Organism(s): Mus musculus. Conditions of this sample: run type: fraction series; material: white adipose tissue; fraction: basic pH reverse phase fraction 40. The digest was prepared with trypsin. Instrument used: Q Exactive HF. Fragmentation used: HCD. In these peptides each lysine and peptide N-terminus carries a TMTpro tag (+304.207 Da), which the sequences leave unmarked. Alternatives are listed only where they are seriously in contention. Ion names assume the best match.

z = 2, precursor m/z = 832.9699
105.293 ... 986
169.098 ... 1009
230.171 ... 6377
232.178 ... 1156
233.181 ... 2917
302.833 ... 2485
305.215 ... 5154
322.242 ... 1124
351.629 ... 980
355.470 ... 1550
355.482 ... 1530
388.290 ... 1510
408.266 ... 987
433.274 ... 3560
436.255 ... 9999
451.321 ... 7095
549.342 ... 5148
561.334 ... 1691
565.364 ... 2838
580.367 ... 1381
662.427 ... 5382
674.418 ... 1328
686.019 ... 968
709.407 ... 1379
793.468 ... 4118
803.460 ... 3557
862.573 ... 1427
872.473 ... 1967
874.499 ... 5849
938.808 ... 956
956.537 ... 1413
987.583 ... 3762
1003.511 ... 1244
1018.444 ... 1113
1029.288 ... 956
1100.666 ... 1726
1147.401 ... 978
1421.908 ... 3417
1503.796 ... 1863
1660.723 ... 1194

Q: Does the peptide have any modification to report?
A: The answer is no.

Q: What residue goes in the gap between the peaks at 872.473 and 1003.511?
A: Peak-to-peak difference 131.038; matches methionine (M), residue mass 131.040.

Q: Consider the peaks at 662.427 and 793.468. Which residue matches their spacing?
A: That is a gap of 131.041, so it matches methionine (M) (residue mass 131.040).

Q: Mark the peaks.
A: b1+ (436.255), y1+ (451.321), b3+ (662.427), cleaved tag (305.215), b2+ (549.342), b4+ (793.468), y4+ (872.473), b5+ (956.537), y2+ (580.367), y3+ (709.407), y5+ (1003.511), a1+ (408.266)

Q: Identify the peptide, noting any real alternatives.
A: MILMYEEK, almost certain, 99%
Likely interfering peptide: QQLEALLNK (2+, m/z 833.02): b2+ (561.334), y2+ (565.364), b3+ (674.418), b4+ (803.460), y5+ (862.573), b5+ (874.499), b6+ (987.583), b7+ (1100.666)